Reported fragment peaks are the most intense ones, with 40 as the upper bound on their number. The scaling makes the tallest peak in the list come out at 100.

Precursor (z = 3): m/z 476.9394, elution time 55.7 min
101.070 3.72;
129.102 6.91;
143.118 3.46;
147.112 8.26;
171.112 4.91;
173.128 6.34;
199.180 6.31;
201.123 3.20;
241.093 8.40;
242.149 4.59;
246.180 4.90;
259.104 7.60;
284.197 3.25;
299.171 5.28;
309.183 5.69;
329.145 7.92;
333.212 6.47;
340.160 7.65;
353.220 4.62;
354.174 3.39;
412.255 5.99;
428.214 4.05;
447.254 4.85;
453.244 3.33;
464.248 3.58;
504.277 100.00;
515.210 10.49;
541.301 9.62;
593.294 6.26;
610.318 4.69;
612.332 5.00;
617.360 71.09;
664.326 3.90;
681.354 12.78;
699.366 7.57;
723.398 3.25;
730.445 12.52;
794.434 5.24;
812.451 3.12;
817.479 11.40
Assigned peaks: 147.112 [y1+], 246.180 [y2+], 333.212 [y3+], 447.254 [y4+], 504.277 [y5+], 617.360 [y6+], 309.183 [y6++], 730.445 [y7+], 817.479 [y8+], 171.112 [b2+], 284.197 [b3+], 412.255 [b4+], 541.301 [b5+], 612.332 [b6+], 699.366 [b7+], 812.451 [b8+], 129.102 [y1-H2O+], 681.354 [b7-H2O+], 794.434 [b8-H2O+], 143.118 [a2+], 173.128 [internal-SL-CO], 201.123 [internal-SL], 241.093 [internal-GNS-H2O], 242.149 [internal-LQ], 259.104 [internal-GNS], 299.171 [internal-GLQ], 329.145 [internal-QEA], 428.214 [internal-GLQE], 101.070 [imm(Q)]
Leading candidate: LGLQEASLIGNSVK (99%)
PTMs: none
Molecular formula: C62H109N17O21
Bond coverage: 12 of 13
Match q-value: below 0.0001
From protein: Fucose-specific lectin (SMACR_08704, A0A8S8ZP26)
Organism: Sordaria macrospora
Observed mass: 1427.796 Da
Residues the ladder does not order: L1-G2

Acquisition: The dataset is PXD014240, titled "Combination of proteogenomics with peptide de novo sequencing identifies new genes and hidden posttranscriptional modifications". Source species: Sordaria macrospora. Conditions of this sample: strain: R19027 (wild type); genotype: wild type; genome: PRJNA391581; material: mycelium; time: 7 days; medium: BMM liquid medium; method: trypsin digestion, pH 8. Digestion enzyme: trypsin.